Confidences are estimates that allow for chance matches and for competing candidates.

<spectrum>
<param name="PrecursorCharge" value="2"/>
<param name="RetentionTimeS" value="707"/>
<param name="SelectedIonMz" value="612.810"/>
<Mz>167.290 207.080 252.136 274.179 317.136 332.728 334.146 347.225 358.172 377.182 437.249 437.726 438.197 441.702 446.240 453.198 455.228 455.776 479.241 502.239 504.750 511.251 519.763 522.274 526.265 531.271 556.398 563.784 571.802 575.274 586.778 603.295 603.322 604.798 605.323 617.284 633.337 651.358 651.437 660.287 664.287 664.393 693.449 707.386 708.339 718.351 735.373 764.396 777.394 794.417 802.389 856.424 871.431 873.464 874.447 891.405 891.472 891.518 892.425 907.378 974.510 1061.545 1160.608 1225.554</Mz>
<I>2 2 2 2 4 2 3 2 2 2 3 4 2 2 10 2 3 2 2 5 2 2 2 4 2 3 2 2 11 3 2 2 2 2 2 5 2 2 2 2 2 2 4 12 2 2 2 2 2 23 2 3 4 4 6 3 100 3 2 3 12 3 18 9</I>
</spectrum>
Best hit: VSM(+15.99)PSGVNYVR
Probability: 70%
Lower-ranked matches: VSM(+15.99)PSGNVYVR, 10%
The fragments do not clearly separate these candidates.
Precursor neutral mass: 1223.605 Da
Assigned peaks under the best match: 437.249 [y3+]; 707.386 [y6+]; 794.417 [y7+]; 891.472 [y8+]; 446.240 [y8++]; 519.763 [y9++]; 334.146 [b3+]; 633.337 [y5-NH3+]; 777.394 [y7-NH3+]; 873.464 [y8-H2O+]; 874.447 [y8-NH3+]; 437.726 [y8-NH3++]; 974.510 [y9-CH4SO+]; 511.251 [y9-NH3++]; 1061.545 [y10-CH4SO+]; 358.172 [int. SGVN]; 377.182 [int. VNY]; 455.228 [int. PSGVN]

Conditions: Protein cleavage by trypsin. The instrument in this experiment was timsTOF Pro.